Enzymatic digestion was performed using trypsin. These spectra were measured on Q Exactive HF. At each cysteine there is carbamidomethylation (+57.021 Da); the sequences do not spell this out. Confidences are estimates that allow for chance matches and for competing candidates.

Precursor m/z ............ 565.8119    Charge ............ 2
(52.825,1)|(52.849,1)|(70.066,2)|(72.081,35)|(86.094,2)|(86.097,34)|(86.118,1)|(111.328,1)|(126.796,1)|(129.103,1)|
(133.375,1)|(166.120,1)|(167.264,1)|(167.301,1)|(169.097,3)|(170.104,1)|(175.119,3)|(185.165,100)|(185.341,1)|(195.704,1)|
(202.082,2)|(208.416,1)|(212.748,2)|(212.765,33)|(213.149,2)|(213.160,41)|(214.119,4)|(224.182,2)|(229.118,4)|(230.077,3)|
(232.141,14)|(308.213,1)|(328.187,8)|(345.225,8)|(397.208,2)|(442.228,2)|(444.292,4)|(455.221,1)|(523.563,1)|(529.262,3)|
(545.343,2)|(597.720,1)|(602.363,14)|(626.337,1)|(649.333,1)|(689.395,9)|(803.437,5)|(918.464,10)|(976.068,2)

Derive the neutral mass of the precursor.
1129.609 Da, where the mass equals 2 times (m/z − 1.00728).

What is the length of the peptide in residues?
Its length is 11 residues.

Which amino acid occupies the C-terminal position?
Arginine [R].

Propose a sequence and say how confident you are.
VIDNSGTVIGR, near certain

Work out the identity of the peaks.
m/z 175.119: y1
m/z 232.141: y2
m/z 345.225: y3
m/z 444.292: y4
m/z 545.343: y5
m/z 602.363: y6
m/z 689.395: y7
m/z 803.437: y8
m/z 918.464: y9
m/z 213.160: b2
m/z 328.187: b3
m/z 442.228: b4
m/z 529.262: b5
m/z 185.165: a2
m/z 202.082: internal NS
m/z 229.118: internal ID
m/z 230.077: internal DN
m/z 72.081: imm. V
m/z 86.097: imm. L/I

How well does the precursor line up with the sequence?
Referenced to the computed m/z of 565.8118, the error is +0.1 ppm.